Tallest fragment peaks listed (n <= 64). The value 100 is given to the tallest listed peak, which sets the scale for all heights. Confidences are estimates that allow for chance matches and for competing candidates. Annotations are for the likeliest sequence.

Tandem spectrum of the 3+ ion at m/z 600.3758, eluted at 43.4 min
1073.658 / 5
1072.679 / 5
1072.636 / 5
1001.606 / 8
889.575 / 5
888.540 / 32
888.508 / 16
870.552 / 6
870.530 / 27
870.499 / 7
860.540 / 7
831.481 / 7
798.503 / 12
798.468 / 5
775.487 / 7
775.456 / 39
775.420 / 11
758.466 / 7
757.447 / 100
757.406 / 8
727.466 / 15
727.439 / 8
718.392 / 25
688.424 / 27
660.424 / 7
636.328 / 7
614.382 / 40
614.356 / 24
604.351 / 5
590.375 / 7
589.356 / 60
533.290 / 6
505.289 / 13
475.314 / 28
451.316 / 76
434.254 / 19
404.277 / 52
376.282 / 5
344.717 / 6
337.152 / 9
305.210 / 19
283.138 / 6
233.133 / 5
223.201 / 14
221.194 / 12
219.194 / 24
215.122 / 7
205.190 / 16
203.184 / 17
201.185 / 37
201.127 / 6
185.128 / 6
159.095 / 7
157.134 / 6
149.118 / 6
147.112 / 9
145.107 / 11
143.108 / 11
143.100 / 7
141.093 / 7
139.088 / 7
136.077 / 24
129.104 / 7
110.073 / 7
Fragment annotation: 451.316 y1; 614.382 y2; 727.466 y3; 798.503 y4; 404.277 b1; 475.314 b2; 589.356 b3; 688.424 b4; 775.456 b5; 888.540 b6; 757.447 b5-H2O; 870.530 b6-H2O; 376.282 a1; 860.540 a6; 157.134 int. LA-CO; 185.128 int. LA; 136.077 immonium Y; 305.210 intact tag
Candidates, best first:
#1 [+304.2054]-VANVSLLALYK[+304.2054] (99%)
Chemical formula: C70[13C]14H143N19[15N]2O21 | Calculated monoisotopic mass: 1798.1178 Da | Mass error: -6.8 ppm | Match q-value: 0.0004 | Source protein: Small ribosomal subunit protein uS12 (RPS23, A0ABI7Z9Q5) | Residues: 197-207 | Species: Felis catus | Neutral mass: 1798.106 Da | Order taken from the database: none

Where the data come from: The biological material was derived from Felis catus. Conditions of this sample: time: 7 days post-infection. Peptides were produced with trypsin as the protease. The instrument used was TripleTOF 5600.